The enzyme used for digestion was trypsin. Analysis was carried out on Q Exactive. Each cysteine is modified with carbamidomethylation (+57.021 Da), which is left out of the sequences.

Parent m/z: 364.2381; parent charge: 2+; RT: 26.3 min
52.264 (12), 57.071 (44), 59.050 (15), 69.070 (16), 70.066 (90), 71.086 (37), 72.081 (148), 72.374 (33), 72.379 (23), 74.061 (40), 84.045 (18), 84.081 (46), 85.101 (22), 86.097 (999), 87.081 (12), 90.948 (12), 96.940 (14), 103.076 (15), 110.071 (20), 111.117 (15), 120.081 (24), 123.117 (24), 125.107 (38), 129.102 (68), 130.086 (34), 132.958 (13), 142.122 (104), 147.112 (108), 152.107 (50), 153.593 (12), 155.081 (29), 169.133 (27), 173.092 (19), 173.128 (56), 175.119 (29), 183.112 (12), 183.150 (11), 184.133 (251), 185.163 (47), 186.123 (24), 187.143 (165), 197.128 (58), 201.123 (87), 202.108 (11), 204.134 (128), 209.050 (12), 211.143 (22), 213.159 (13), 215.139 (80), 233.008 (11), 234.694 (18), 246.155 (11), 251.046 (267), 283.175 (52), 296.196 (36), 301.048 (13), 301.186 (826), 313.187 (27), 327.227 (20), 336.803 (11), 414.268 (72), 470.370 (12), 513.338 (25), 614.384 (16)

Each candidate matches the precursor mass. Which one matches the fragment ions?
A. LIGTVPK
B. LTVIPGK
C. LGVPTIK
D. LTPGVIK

B

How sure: almost certain, 99%
Interpreted peaks: y1+ at 147.112; y2+ at 204.134; y3+ at 301.186; y4+ at 414.268; y5+ at 513.338; y6+ at 614.384; b2+ at 215.139; y1-H2O+ at 129.102; y1-NH3+ at 130.086; y2-H2O+ at 186.123; y3-H2O+ at 283.175; b2-H2O+ at 197.128; b3-H2O+ at 296.196; a2+ at 187.143; internal-PG at 155.081; internal-TV-CO at 173.128; internal-TV-H2O at 183.112; internal-IP-CO at 183.150; internal-VI-CO at 185.163; internal-TV at 201.123; internal-IP at 211.143; internal-VI at 213.159; immonium P at 70.066; immonium V at 72.081; immonium T at 74.061; immonium K-NH3 at 84.081; immonium L/I at 86.097